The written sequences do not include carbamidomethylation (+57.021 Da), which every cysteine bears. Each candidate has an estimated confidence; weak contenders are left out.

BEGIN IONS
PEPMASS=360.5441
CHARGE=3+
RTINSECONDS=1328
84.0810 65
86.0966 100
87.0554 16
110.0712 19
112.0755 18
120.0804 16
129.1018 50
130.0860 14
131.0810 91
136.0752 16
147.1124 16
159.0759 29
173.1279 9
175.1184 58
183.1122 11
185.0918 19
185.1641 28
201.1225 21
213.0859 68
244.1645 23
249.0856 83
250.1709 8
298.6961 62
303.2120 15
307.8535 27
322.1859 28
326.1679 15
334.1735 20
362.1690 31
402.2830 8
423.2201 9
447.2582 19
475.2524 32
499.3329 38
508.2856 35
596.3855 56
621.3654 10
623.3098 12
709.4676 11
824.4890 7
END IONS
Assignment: SAPDLPPVKR
Confidence in the match: 0.99
Other contenders: n/a
Modifications: none | Calculated monoisotopic mass: 1078.6135 Da | Precursor error: -2.8 ppm | Bond coverage: 8 of 9 | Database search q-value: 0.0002 | Measured neutral mass: 1078.610 Da
What each peak is: 84.0810 [K-NH3 immonium] | 86.0966 [L/I immonium] | 131.0810 [a2] | 159.0759 [b2] | 175.1184 [y1] | 250.1709 [y4²⁺] | 298.6961 [y5²⁺] | 303.2120 [y2] | 307.8535 [y8³⁺] | 326.1679 [int PDL] | 402.2830 [y3] | 423.2201 [int PDLP] | 499.3329 [y4] | 596.3855 [y5] | 709.4676 [y6] | 824.4890 [y7]

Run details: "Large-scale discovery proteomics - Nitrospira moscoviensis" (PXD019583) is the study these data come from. Organism of origin: Nitrospira moscoviensis. Recorded for this sample: run type: fraction series; strain: M-1; genome: NZ_CP011801.1; material: cells; medium: NOB mineral salts medium with nitrite; setting: membrane bioreactor, steady state; extract: soluble protein fraction, high pH reversed-phase fractionated; fraction: high pH fraction 3. The protease here was trypsin. Mass spectrometer: Q Exactive.